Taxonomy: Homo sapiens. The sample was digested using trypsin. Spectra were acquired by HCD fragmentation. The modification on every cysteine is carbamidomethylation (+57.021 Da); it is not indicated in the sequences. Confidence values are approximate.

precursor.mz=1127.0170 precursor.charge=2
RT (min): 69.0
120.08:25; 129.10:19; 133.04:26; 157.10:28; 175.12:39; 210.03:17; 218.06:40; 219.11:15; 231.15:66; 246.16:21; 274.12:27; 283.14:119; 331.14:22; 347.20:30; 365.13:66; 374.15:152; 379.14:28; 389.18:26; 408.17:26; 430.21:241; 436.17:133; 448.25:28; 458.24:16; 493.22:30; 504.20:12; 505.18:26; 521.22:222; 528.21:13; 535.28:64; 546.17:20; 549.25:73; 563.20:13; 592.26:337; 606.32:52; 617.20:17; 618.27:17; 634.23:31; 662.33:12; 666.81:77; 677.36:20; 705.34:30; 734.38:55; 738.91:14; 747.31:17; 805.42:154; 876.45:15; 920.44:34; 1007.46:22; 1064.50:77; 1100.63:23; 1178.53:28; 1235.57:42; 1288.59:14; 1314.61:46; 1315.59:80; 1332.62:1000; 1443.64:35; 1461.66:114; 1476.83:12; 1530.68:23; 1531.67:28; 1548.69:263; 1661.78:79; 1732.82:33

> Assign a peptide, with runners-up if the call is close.
[Carbamyl]-IGCFALSEPGNGSDAGAASTTAR [high, 99%]

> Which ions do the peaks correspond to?
  1332.62 y15
  592.26 b5
  1548.69 y17
  521.22 b4
  805.42 y9
  374.15 b3
  436.17 internal-GCFA
  1461.66 y16
  1661.78 y18
  666.81 y15 2+
  1064.50 y12
  365.13 internal-GCF
  535.28 y5
  734.38 y8
  606.32 y6
  1314.61 y15-H2O
  1235.57 y14
  218.06 internal-GC
  175.12 y1
  1443.64 y16-H2O
  920.44 y10
  1732.82 y19
  347.20 y3
  493.22 a4
  705.34 b6
  448.25 y4
  1531.67 y17-NH3
  157.10 b1
  1178.53 y13
  379.14 internal-CFA
  133.04 imm. C(cam)
  120.08 imm. F
  1530.68 y17-H2O
  246.16 y2
  677.36 y7
  129.10 a1
  219.11 internal-FA
  528.21 internal-PGNGSD